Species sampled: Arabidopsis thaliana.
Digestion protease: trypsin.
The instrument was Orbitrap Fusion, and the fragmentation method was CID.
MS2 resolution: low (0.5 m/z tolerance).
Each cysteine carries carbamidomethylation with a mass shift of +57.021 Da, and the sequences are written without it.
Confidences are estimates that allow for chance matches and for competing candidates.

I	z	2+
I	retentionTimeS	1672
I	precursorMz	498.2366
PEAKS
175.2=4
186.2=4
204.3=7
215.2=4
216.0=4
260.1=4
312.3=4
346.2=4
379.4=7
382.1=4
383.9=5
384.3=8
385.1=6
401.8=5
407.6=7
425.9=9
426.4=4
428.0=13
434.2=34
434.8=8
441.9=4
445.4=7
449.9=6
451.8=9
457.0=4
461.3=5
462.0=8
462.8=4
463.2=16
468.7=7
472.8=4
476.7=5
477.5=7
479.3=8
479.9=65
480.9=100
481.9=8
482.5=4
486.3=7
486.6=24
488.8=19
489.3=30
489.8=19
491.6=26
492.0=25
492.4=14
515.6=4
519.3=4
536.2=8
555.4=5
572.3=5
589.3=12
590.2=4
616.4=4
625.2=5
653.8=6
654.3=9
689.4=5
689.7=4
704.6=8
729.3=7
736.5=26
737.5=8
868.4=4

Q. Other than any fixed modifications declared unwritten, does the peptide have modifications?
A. No, there is none to report.

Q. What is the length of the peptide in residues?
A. 9 residues.

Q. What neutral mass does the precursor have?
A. 994.459 Da, the result of (m/z minus 1.00728) times 2.

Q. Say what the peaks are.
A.
mz,ion
260.1,b3
346.2,y3
434.2,y7(2+)
463.2,y8(2+)
489.3,p-18(2+)
536.2,b5
572.3,y5-17
589.3,y5
590.2,y5 isotope
736.5,y6
737.5,y6 isotope

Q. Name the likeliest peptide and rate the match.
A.
1. AGMFENAQK	almost certain, 99%

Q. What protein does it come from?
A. Small ribosomal subunit protein mS78 (rPPR3a) (At1g55890, Q9LG23), residues 122 to 130 (shared; other genes: 2).

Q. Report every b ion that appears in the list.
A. b3 and b5.